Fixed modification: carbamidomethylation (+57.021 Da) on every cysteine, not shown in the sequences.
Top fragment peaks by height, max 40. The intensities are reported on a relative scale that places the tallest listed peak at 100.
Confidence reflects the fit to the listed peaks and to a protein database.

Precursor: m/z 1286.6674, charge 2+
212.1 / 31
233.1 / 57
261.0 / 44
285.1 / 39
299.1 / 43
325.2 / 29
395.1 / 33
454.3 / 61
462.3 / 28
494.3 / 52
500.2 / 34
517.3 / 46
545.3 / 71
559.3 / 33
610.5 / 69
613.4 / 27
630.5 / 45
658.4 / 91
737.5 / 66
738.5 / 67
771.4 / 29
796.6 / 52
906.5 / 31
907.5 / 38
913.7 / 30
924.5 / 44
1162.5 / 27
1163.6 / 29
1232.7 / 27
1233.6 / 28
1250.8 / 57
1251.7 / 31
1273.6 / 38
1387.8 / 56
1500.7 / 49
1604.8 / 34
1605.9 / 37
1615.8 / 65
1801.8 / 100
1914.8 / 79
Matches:
1) IFVQGIIWDINSFDQWGVELGK(+8.01) | 99%
Mods: a heavy SILAC label on K22
Molecular formula: C116[13C]6H178N26[15N]2O33
Monoisotopic mass: 2571.3253 Da
Error: -2.0 ppm
Matched intensity: 59%
Backbone bonds with an ion: 14 of 21
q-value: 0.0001
Species: Homo sapiens
Observed mass: 2571.320 Da
Fragment matches: y2 at 212.1, a2 at 233.1, b2 at 261.0, y3 at 325.2, y4 at 454.3, a5 at 517.3, b5 at 545.3, y6 at 610.5, b6 at 658.4, b7 at 771.4, y7 at 796.6, y8-H2O at 906.5, y8-NH3 at 907.5, y8 at 924.5, y11 at 1273.6, y12 at 1387.8, y13 at 1500.7, y14 at 1615.8, y15 at 1801.8, y16 at 1914.8

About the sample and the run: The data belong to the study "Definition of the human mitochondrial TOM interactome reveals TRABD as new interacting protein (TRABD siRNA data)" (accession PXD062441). Organism(s): Homo sapiens. Sample conditions: strain: HEK293 Flp-In T-REx; material: whole cell lysate; medium: SILAC DMEM high glucose with 10% dialyzed FBS; time: 72 h after siRNA transfection; silac mix: TRABD siRNA versus non-targeting siRNA. The sample was digested using trypsin. Mass spectrometer Orbitrap Ascend, fragmentation HCD. Low-resolution MS/MS; allow 0.5 m/z on fragment masses.